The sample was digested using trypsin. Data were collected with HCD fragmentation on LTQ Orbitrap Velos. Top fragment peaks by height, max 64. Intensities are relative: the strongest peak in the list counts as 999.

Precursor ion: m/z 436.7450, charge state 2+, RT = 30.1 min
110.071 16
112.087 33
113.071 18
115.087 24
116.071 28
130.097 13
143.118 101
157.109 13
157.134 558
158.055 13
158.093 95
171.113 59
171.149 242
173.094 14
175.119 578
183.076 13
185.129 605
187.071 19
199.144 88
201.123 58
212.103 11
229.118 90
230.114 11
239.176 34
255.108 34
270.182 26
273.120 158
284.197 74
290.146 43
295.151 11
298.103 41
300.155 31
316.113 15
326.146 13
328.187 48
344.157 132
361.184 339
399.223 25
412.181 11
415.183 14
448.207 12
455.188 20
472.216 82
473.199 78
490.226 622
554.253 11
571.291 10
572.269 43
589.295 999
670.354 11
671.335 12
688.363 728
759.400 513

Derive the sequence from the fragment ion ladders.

The precursor has m/z 436.7450 and charge 2+, which gives a neutral mass of 871.475 Da.

The y series goes from the C-terminus, and its starting value is water plus a proton (19.018):
y1 175.119: +156.101 = R
y2 290.146: +115.027 = D
y3 361.184: +71.038 = A
y4 490.226: +129.042 = E
y5 589.295: +99.069 = V
y6 688.363: +99.068 = V
y7 759.400: +71.037 = A
From: last y ion; to: whole peptide (MH+); difference: 113.08 = L/I

b series, N-terminal end first, starting from the mass of a proton (1.007):
b2 185.129: +184.122 = possibly A + L/I
b3 284.197: +99.068 = V

Spectrum assigned to LAVVEADR (calc. 871.476 Da). The mass differences alone cannot distinguish L from I.

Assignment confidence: confident, 99%
Peak identities:
175.119: y1 +R
290.146: y2 +D
361.184: y3 +A
490.226: y4 +E
589.295: y5 +V
295.151: y5²⁺
688.363: y6 +V
759.400: y7 +A
185.129: b2 +LA
284.197: b3 +V
157.109: y1-H2O
158.093: y1-NH3
273.120: y2-NH3
344.157: y3-NH3
472.216: y4-H2O
473.199: y4-NH3
572.269: y5-NH3
670.354: y6-H2O
671.335: y6-NH3
157.134: a2
143.118: internal AV-CO
171.113: internal AV
171.149: internal VV-CO
187.071: internal AD
199.144: internal VV
201.123: internal VE-CO
229.118: internal VE
270.182: internal AVV
298.103: internal EAD-H2O
300.155: internal VEA
316.113: internal EAD
328.187: internal VVE
399.223: internal AVVE
415.183: internal VEAD
112.087: imm(R-NH3)